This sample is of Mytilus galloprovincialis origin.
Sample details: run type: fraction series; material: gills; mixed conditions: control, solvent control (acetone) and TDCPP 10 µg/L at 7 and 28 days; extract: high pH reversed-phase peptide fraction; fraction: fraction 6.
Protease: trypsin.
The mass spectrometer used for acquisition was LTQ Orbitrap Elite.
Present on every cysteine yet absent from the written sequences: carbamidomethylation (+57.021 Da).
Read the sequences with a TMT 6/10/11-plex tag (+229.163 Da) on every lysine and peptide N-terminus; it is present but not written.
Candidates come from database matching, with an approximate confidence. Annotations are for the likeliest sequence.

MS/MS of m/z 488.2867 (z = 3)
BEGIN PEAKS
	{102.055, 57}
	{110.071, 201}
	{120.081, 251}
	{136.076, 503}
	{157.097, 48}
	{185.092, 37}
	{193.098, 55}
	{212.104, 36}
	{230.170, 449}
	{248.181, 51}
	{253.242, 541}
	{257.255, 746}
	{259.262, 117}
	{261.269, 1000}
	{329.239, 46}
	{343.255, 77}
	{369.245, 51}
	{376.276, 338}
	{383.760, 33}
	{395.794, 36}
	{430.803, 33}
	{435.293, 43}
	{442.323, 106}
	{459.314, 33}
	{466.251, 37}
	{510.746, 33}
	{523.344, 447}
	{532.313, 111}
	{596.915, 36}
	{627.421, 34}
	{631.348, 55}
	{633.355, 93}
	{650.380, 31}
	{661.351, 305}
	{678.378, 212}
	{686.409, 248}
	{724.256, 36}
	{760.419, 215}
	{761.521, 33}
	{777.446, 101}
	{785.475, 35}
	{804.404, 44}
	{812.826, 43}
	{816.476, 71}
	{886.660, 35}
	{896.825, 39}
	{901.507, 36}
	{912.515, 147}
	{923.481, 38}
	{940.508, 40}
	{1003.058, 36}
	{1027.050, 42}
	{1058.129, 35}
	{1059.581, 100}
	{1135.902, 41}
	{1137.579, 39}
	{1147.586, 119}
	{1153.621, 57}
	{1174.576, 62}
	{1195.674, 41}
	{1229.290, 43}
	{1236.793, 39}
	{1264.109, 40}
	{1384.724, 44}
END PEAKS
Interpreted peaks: 376.276 [y1+ +K], 523.344 [y2+ +F], 686.409 [y3+ +Y], 785.475 [y4+ +V], 678.378 [b3+ +RYE], 777.446 [b4+ +V], 940.508 [b5+ +Y], 1059.581 [y6-H2O+], 532.313 [b2-NH3+], 661.351 [b3-NH3+], 760.419 [b4-NH3+], 923.481 [b5-NH3+], 650.380 [a3+], 912.515 [a5+], 102.055 [E immonium], 120.081 [F immonium], 136.076 [Y immonium], 230.170 [whole tag]
Match: RYEVYFK
Est. probability: 0.95
Other contenders: n/a
Molecular formula: C65[13C]8H109N13[15N]2O16 | Theoretical neutral mass: 1461.8386 Da | Precursor mass error: -0.2 ppm | Bond coverage: 4 of 6 | Protein match: DNA replication licensing factor MCM7 (MCM7, A0A8B6GN57) | Taxon: Mytilus galloprovincialis